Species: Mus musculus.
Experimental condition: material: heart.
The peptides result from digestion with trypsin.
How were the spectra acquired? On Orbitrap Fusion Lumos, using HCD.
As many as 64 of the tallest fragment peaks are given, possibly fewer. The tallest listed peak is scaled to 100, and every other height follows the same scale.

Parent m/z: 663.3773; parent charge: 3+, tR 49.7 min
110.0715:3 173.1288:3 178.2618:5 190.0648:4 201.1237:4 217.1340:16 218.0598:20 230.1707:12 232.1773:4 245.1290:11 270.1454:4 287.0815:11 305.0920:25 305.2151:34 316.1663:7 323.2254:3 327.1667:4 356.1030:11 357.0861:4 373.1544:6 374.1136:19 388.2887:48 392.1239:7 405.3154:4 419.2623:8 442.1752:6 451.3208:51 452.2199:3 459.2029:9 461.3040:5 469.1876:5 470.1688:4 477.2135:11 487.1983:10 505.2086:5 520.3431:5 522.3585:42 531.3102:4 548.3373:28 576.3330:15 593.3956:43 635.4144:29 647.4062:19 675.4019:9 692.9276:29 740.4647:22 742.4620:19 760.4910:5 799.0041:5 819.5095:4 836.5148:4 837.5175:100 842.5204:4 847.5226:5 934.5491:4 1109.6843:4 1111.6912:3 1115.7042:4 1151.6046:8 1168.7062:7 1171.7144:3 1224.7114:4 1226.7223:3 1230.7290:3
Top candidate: C(+57.02)GSSLVDK(+304.21)PFAAK(+304.21)
How sure: 0.99
Alternative assignments: -
Calculated mass: 1987.1058 Da
Precursor error: +2.2 ppm
Share of listed intensity explained: 74%
Cleavages seen: 11 of 12
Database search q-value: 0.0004
From protein: Four and a half LIM domains protein 2 (Fhl2, O70433)
Protein's organism: Mus musculus
Neutral mass: 1987.110 Da
Order not fixed by the main ion series: C1-G2
Annotated peaks:
110.0715 3 ?
173.1288 3 int SL-CO
178.2618 5 ?
190.0648 4 a2
201.1237 4 int SL
217.1340 16 int PF-CO
218.0598 20 b2
230.1707 12 ?
232.1773 4 ?
245.1290 11 int PF
270.1454 4 ?
287.0815 11 b3-H2O
305.0920 25 b3
305.2151 34 whole tag
316.1663 7 int PFA
323.2254 3 ?
327.1667 4 ?
356.1030 11 ?
357.0861 4 ?
373.1544 6 ?
374.1136 19 b4-H2O
388.2887 48 ?
392.1239 7 b4
405.3154 4 ?
419.2623 8 y5^2
442.1752 6 ?
451.3208 51 y1
452.2199 3 ?
459.2029 9 ?
461.3040 5 ?
469.1876 5 ?
470.1688 4 ?
477.2135 11 a5
487.1983 10 b5-H2O
505.2086 5 b5
520.3431 5 int DK(+304.21)-CO
522.3585 42 y2
531.3102 4 ?
548.3373 28 int DK(+304.21)
576.3330 15 ?
593.3956 43 y3
635.4144 29 y6^2
647.4062 19 int VDK(+304.21)
675.4019 9 ?
692.9276 29 y7^2
740.4647 22 y4
742.4620 19 y8^2
760.4910 5 int LVDK(+304.21)
799.0041 5 y9^2
819.5095 4 ?
836.5148 4 ?
837.5175 100 y5
842.5204 4 y10^2
847.5226 5 ?
934.5491 4 ?
1109.6843 4 ?
1111.6912 3 ?
1115.7042 4 ?
1151.6046 8 b8
1168.7062 7 ?
1171.7144 3 ?
1224.7114 4 ?
1226.7223 3 ?
1230.7290 3 ?